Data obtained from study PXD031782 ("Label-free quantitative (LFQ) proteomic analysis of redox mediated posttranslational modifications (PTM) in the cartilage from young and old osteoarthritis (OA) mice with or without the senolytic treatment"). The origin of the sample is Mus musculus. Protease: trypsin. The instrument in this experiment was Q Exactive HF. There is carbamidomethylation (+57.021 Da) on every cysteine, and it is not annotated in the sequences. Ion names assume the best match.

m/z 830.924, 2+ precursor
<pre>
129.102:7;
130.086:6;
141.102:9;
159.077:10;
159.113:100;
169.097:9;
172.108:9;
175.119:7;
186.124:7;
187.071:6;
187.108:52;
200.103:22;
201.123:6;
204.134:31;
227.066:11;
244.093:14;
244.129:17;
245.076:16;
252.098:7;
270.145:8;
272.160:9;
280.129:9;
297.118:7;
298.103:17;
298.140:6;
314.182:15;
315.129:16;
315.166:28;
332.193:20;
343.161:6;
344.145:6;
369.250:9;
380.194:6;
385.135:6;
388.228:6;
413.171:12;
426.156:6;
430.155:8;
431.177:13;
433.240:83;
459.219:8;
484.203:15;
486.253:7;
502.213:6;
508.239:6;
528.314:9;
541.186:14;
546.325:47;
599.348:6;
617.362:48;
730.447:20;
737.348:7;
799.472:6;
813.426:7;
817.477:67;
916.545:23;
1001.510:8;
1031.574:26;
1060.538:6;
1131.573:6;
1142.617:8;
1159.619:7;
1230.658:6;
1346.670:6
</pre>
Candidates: no confident match